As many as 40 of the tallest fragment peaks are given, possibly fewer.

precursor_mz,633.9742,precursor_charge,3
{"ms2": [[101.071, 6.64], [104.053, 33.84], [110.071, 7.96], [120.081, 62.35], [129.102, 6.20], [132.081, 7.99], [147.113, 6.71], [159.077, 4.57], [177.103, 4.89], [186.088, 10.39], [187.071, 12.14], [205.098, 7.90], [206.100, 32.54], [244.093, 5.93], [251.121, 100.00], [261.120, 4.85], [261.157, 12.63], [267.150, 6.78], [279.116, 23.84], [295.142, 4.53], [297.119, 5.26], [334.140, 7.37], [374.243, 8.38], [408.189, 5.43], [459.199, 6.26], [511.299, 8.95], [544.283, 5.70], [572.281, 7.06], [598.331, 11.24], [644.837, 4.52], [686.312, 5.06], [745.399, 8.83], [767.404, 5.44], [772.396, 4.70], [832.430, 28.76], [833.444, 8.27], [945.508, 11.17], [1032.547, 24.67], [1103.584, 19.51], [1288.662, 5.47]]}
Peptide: MFFGEGQASLSFSHLNK - 99%
Molecular formula: C86H126N22O25S | Theoretical neutral mass: 1898.8985 Da | Mass error: +1.2 ppm | Matched intensity: 83% | Cleavages seen: 12 of 16 | Source protein: Myomesin 2 (Myom2, Q14BI5) | Precursor neutral mass: 1898.901 Da
Peak identities:
| m/z | ion |
|---|---|
| 101.071 | immonium Q |
| 104.053 | immonium M |
| 110.071 | immonium H |
| 120.081 | immonium F |
| 129.102 | y1-18 |
| 147.113 | y1 |
| 159.077 | internal-AS |
| 177.103 | internal-FG-28 |
| 186.088 | internal-GQ |
| 187.071 | internal-GE |
| 205.098 | internal-FG |
| 244.093 | internal-GEG |
| 251.121 | a2 |
| 261.157 | y2 |
| 267.150 | internal-FF-28 |
| 279.116 | b2 |
| 295.142 | internal-FF |
| 334.140 | internal-FGE |
| 374.243 | y3 |
| 459.199 | internal-SFSH |
| 511.299 | y4 |
| 598.331 | y5 |
| 644.837 | y12^2 |
| 745.399 | y6 |
| 832.430 | y7 |
| 945.508 | y8 |
| 1032.547 | y9 |
| 1103.584 | y10 |
| 1288.662 | y12 |

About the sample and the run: The biological material was derived from Mus musculus. Tissue powder lysed in guanidine hydrochloride, reduced, alkylated, trypsin digested, SPE desalted; nanoLC on 50 cm C18 column, Orbitrap Exploris 480, BoxCar DDA acquisition for individual samples; high-pH fractionated pooled library acquired by DDA. Experimental condition: strain: PWK/PhJ; material: heart. Proteolytic enzyme: trypsin. The spectra come from Orbitrap Exploris 480, and fragmentation was by HCD.